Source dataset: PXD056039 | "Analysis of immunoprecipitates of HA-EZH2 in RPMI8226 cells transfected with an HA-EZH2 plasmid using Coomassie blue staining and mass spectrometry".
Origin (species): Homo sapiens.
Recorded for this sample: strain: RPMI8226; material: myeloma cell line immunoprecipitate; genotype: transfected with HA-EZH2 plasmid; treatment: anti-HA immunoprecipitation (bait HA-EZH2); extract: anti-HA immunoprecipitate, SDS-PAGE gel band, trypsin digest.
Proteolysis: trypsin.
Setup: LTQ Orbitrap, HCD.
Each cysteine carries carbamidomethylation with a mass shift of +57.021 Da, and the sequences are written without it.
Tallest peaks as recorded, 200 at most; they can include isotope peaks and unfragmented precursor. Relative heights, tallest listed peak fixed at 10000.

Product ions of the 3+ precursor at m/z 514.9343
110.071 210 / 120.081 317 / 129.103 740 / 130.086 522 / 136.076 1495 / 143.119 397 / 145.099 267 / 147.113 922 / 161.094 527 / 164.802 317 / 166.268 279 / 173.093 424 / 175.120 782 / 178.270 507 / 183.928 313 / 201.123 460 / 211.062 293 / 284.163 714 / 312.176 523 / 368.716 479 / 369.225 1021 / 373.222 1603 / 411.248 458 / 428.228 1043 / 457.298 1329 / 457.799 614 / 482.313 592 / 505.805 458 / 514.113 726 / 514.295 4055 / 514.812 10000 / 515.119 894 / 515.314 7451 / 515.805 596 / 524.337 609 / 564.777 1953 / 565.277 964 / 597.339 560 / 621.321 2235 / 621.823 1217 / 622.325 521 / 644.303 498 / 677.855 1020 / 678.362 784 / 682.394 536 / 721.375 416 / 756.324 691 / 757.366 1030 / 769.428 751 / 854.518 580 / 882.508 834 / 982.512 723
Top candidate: TSLLSADGGPRDPTR
ID confidence: 99%
PTMs: none
Molecular formula: C63H107N21O24
Calculated mass: 1541.7798 Da
Share of listed intensity explained: 24%
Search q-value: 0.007
Observed mass: 1541.781 Da
Peak assignments: 621.321 (y12++); 564.777 (y11++); 373.222 (y3+); 621.823 (y12++ iso1); 428.228 (y8++); 677.855 (y13++); 565.277 (y11++ iso1); 678.362 (y13++ iso1); 175.120 (y1+); 284.163 (b3-H2O+); 161.094 (a2+); 622.325 (y12++ iso2); 721.375 (y14++)